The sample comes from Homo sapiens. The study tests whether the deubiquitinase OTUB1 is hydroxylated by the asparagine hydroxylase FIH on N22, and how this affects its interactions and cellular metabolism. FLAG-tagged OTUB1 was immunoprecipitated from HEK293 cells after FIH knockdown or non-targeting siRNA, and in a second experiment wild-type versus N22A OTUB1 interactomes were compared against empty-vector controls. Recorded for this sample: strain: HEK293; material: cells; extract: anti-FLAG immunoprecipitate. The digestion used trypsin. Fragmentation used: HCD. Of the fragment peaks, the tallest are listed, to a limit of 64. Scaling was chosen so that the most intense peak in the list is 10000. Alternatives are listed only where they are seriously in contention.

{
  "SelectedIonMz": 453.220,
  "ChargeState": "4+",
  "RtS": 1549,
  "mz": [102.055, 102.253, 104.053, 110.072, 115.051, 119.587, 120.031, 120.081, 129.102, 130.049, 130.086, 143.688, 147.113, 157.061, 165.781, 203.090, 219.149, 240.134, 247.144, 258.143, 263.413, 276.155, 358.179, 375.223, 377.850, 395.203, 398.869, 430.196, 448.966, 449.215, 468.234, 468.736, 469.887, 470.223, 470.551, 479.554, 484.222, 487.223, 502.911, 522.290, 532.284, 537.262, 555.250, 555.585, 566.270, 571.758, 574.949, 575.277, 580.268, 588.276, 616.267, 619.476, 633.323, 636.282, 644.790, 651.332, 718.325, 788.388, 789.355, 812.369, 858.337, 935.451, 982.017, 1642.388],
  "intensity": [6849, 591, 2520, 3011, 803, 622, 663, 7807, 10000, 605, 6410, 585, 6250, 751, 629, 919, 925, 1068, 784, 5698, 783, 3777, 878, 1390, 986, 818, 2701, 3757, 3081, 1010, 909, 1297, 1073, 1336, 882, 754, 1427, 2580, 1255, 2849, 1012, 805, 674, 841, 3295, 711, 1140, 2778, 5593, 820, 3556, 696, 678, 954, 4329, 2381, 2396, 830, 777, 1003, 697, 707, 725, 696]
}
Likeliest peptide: SNREEMKFHEFVEK
Probability: 0.99
Elemental formula: C79H120N22O25S
Share of listed intensity explained: 77%
Source protein: Hypoxia-inducible factor 1-alpha inhibitor (HIF1AN, Q9NWT6)
Protein positions: 118-131
Residues the ladder does not order: N2-R3
What each peak is: 129.102 y1-H2O | 120.081 immonium F | 102.055 immonium E | 130.086 y1-NH3 | 147.113 y1 | 258.143 y2-H2O | 580.268 b9(2+) | 644.790 b10(2+) | 276.155 y2 | 430.196 b10(3+) | 616.267 b5 | 448.966 prec-NH3(4+) | 110.072 immonium H | 522.290 y4 | 398.869 y9(3+) | 487.223 b4 | 104.053 immonium M | 718.325 b11(2+) | 651.332 y5 | 375.223 y3 | 574.949 y13(3+) | 532.284 y8(2+) | 449.215 prec-NH3(4+) 13C | 636.282 b10-NH3(2+) | 219.149 int(FV-CO) | 468.234 y7(2+) | 358.179 b3 | 555.585 b13(3+) 13C | 788.388 y6 | 588.276 a5 | 247.144 int(FV) | 571.758 b9-NH3(2+) | 935.451 y7 | 633.323 y5-H2O | 555.250 b13(3+)